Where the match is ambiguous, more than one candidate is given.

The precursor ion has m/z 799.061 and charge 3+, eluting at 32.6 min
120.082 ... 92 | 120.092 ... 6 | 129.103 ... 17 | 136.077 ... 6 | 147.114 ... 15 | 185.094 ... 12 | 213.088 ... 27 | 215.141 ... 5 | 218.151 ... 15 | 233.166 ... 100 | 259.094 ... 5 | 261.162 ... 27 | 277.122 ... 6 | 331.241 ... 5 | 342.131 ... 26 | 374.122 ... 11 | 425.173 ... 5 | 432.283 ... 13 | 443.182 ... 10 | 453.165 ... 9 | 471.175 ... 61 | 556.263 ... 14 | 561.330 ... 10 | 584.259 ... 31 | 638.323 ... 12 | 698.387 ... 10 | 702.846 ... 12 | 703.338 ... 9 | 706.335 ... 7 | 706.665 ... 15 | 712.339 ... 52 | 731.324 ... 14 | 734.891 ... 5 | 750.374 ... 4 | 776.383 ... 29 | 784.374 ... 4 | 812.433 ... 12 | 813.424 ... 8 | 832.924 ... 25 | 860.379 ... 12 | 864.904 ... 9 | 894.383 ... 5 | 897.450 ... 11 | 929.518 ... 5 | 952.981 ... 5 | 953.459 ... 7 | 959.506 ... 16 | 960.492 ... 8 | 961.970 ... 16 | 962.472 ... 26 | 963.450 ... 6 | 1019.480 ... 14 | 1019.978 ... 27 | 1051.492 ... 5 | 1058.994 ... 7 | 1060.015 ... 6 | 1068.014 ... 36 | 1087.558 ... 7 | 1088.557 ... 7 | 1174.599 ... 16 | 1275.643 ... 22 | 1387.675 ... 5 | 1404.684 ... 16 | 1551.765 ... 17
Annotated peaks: 147.11 [y1], 218.15 [y2], 331.24 [y3], 432.28 [y4], 561.33 [y5], 698.39 [y6], 812.43 [y7], 959.51 [y8], 1087.56 [y9], 1174.60 [y10], 1275.64 [y11], 638.32 [y11²⁺], 1404.68 [y12], 702.85 [y12²⁺], 1551.77 [y13], 776.38 [y13²⁺], 832.92 [y14²⁺], 897.45 [y15²⁺], 961.97 [y16²⁺], 1019.48 [y17²⁺], 1068.01 [y18²⁺], 712.34 [y18³⁺], 261.16 [b2], 731.32 [b6], 129.10 [y1-H2O], 1387.68 [y12-NH3], 953.46 [y16-NH3²⁺], 1058.99 [y18-H2O²⁺], 233.17 [a2], 703.34 [a6], 185.09 [internal-PD-CO], 213.09 [internal-PD], 215.14 [internal-TL], 259.09 [internal-EE], 277.12 [internal-FE], 342.13 [internal-PDE], 374.12 [internal-DEE], 471.18 [internal-PDEE], 584.26 [internal-PDEEI], 120.08 [imm. F], 962.47 [y16²⁺ 13C], 1019.98 [y17²⁺ 13C], 1088.56 [y9 13C]
Peptide call: FLPDEEIFETSQFNHETLAK (prob. 99%)
Modified residues: none; Elemental formula: C109H159N25O36; Monoisotopic mass: 2394.1380 Da; Share of listed intensity explained: 85%; Cleavages seen: 18 of 19; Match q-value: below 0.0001; Source protein: DNA gyrase subunit B (gyrB, A0A4V0YQB4); Residues: 173-192; Observed mass: 2394.161 Da; Order not fixed by the main ion series: F1-L2

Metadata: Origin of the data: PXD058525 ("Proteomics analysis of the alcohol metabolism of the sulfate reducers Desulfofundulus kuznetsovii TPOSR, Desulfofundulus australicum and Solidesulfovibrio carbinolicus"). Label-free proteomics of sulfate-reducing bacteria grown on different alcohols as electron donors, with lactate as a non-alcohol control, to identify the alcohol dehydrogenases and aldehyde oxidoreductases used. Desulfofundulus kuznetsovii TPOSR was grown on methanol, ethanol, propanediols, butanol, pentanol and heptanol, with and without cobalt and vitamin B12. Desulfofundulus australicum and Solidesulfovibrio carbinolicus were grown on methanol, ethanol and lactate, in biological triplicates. Sample conditions: material: cells; genotype: wild type; treatment: electron donor: ethanol; dose: 20 mM; medium: sulfate basal medium with cobalt and vitamin B12; time: mid-exponential phase. The peptides result from digestion with trypsin. MS/MS on Orbitrap Exploris 480, fragmentation by HCD.